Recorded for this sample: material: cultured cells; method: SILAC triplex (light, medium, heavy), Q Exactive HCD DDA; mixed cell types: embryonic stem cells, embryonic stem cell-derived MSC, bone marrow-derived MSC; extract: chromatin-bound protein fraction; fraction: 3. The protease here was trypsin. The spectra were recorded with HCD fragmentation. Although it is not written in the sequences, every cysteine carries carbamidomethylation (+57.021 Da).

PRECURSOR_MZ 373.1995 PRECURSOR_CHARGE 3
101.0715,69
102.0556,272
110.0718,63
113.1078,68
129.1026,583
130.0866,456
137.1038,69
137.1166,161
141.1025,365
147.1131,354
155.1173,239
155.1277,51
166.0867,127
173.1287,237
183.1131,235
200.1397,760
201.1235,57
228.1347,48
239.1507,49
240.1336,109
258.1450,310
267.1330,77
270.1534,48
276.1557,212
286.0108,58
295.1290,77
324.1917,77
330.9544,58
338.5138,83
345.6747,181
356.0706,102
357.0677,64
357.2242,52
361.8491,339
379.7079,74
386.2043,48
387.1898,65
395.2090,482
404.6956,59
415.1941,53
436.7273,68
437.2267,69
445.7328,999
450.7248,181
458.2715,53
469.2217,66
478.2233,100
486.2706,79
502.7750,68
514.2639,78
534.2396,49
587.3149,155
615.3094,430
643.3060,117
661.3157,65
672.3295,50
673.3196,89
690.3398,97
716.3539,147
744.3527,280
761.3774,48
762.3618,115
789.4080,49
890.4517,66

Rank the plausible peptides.
NITVREEEK [secure]

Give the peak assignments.
102.0556 (immonium E), 129.1026 (y1-H2O), 130.0866 (y1-NH3), 147.1131 (y1), 173.1287 (internal-TV-CO), 183.1131 (internal-TV-H2O), 200.1397 (a2), 201.1235 (internal-TV), 228.1347 (b2), 258.1450 (y2-H2O), 276.1557 (y2), 345.6747 (y5^2), 357.2242 (internal-TVR), 386.2043 (y6-H2O^2), 387.1898 (y3-H2O), 395.2090 (y6^2), 415.1941 (internal-REE), 436.7273 (y7-H2O^2), 437.2267 (y7-H2O^2 iso1), 445.7328 (y7^2), 486.2706 (internal-TVRE), 514.2639 (internal-VREE), 534.2396 (y4), 672.3295 (y5-H2O), 673.3196 (y5-NH3), 690.3398 (y5), 789.4080 (y6), 890.4517 (y7)

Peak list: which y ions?
y1, y2, y4, y5, y6 and y7.

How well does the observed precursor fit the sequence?
We calculate m/z 373.1998, so the error is -0.7 ppm.